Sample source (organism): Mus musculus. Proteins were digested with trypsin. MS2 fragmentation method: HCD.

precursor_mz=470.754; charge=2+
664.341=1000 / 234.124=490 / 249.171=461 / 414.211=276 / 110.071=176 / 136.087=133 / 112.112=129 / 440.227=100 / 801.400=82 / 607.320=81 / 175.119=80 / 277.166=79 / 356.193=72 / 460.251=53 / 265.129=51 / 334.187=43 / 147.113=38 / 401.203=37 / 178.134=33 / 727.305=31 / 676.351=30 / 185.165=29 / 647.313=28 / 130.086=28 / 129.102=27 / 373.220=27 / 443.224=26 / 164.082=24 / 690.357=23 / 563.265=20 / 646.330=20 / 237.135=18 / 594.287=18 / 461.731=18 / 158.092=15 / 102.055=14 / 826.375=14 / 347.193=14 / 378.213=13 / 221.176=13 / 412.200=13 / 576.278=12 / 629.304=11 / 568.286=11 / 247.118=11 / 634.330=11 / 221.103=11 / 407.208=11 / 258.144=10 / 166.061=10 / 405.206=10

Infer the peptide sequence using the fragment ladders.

Precursor m/z = 470.754, charge = 2+, neutral mass = 939.493 Da.

The y ions, taken from the C-terminus, build up from water plus a proton (19.018):
y1 175.119: +156.101 = R
y3 373.220: +198.101 = perhaps P + T (order unknown)
y4 460.251: +87.031 = S
y5 607.320: +147.069 = F
y6 664.341: +57.021 = G
y7 801.400: +137.059 = H
Difference between MH+ and the last y ion: 139.10 = L/I with the terminal +26.02

From a start of one proton (1.007), the b ions read from the N-terminal end:
b2 277.166: +276.159 = perhaps L/I + Y (order unknown)
b3 334.187: +57.021 = G
b5 568.286: +234.099 = perhaps A + Y, or F + S, or H + P (order unknown)
Beyond the last b ion, up to the whole peptide (MH+, less water): 354.20 = a gap (residues unknown)

Together the steps give (+26)-LHGFS<198.101>R, with each open stretch written as its mass. Read L as L or I.

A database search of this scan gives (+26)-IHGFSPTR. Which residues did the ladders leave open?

198.101 = PT (calculated 198.100)
Peptide mass: 939.493 Da (calculated).

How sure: 0.90
Fragment matches: imm(H) at 110.071 | a_1 at 112.112 | y_1-NH3 at 158.092 | y_1 at 175.119 | a_2 at 249.171 | b_2 at 277.166 | b_3 at 334.187 | y_3-NH3 at 356.193 | y_3 at 373.220 | y_7++ at 401.203 | y_4-NH3 at 443.224 | y_4 at 460.251 | b_5 at 568.286 | y_5 at 607.320 | y_6-H2O at 646.330 | y_6-NH3 at 647.313 | y_6 at 664.341 | y_7 at 801.400